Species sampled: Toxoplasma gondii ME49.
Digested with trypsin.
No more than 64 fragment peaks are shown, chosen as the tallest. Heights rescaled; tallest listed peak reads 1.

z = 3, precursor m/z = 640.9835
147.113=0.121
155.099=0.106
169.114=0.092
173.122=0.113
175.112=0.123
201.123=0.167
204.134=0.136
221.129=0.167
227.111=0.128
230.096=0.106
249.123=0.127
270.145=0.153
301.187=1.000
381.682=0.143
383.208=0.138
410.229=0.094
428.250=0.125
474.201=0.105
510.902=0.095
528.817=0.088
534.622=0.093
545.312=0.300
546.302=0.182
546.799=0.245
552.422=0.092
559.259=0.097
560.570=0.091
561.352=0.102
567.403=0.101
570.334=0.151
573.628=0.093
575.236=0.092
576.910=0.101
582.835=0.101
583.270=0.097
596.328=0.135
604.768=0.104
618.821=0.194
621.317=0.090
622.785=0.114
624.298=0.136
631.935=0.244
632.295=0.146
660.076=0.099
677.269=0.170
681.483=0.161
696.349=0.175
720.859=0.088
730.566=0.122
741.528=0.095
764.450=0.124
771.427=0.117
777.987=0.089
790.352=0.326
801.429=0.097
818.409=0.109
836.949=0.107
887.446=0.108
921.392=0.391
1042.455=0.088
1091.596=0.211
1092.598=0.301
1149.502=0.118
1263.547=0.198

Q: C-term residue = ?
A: K = lysine.

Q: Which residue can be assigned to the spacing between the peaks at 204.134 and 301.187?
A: Observed 97.053, residue mass 97.053, matched to proline (P).

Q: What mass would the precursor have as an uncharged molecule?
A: 1919.929 Da, the result of (m/z minus 1.00728) times 3.

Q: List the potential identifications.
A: FYHNDLMLDNIMIPGK - 99%

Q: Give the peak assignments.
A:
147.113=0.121 y1
155.099=0.106 ?
169.114=0.092 ?
173.122=0.113 ?
175.112=0.123 ?
201.123=0.167 ?
204.134=0.136 y2
221.129=0.167 ?
227.111=0.128 ?
230.096=0.106 ?
249.123=0.127 ?
270.145=0.153 ?
301.187=1.000 y3
381.682=0.143 ?
383.208=0.138 ?
410.229=0.094 ?
428.250=0.125 ?
474.201=0.105 NDLM internal
510.902=0.095 ?
528.817=0.088 ?
534.622=0.093 ?
545.312=0.300 y5
546.302=0.182 ?
546.799=0.245 ?
552.422=0.092 ?
559.259=0.097 ?
560.570=0.091 ?
561.352=0.102 ?
567.403=0.101 ?
570.334=0.151 ?
573.628=0.093 ?
575.236=0.092 ?
576.910=0.101 ?
582.835=0.101 ?
583.270=0.097 ?
596.328=0.135 ?
604.768=0.104 ?
618.821=0.194 ?
621.317=0.090 ?
622.785=0.114 ?
624.298=0.136 ?
631.935=0.244 ?
632.295=0.146 ?
660.076=0.099 ?
677.269=0.170 b5
681.483=0.161 ?
696.349=0.175 ?
720.859=0.088 ?
730.566=0.122 ?
741.528=0.095 ?
764.450=0.124 ?
771.427=0.117 ?
777.987=0.089 ?
790.352=0.326 b6
801.429=0.097 ?
818.409=0.109 ?
836.949=0.107 ?
887.446=0.108 ?
921.392=0.391 b7
1042.455=0.088 ?
1091.596=0.211 ?
1092.598=0.301 ?
1149.502=0.118 b9
1263.547=0.198 b10